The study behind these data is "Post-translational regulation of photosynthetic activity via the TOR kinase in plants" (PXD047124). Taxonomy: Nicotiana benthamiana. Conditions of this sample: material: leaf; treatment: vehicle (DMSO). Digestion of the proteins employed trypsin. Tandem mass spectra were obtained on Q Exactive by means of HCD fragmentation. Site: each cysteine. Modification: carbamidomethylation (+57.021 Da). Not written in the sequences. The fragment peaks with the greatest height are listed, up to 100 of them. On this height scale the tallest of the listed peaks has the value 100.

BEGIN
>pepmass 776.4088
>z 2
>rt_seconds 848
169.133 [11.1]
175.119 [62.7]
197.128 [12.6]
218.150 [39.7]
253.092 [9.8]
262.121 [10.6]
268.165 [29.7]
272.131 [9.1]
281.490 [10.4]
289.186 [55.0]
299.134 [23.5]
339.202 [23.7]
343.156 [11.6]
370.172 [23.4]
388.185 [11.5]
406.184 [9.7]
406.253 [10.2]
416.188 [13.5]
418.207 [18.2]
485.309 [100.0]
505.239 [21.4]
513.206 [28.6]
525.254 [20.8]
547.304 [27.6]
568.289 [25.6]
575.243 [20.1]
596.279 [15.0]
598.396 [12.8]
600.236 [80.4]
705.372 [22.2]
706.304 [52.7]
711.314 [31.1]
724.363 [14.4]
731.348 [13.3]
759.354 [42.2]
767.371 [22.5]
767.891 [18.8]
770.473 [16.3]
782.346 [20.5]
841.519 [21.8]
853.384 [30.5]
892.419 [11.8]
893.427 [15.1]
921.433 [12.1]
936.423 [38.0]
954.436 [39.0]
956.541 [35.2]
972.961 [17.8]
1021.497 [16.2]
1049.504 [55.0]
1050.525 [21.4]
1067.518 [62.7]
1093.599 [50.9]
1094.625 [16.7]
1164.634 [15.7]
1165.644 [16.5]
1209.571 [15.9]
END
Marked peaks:
485.309: y5
1067.518: b12
289.186: y3
1049.504: b12-18
1093.599: y11
218.150: y2
954.436: b11
936.423: b11-18
956.541: y10
711.314: b8
853.384: b10
268.165: int. PVA
547.304: y11^2
568.289: a7
339.202: int. PVAA
299.134: b4-18
370.172: b5-18
705.372: y15^2
841.519: y9
525.254: b12-18^2
782.346: b9
767.891: precursor-17^2
1165.644: y12 isotope
770.473: y8
1164.634: y12
596.279: b7
598.396: y6
197.128: int. PV
388.185: b5
169.133: int. PV-28
253.092: int. HD
Putative peptide: AASSAAHDAATLPVAAK
P(correct): 99%
Modified residues: none
Elemental formula: C66H110N20O23
Mass error: -1.4 ppm
Intensity explained: 61%
Bond coverage: 11 of 16
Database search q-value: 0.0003
Neutral mass: 1550.803 Da
Residues the ladder does not order: S3-A5, P13-V14, A16-K17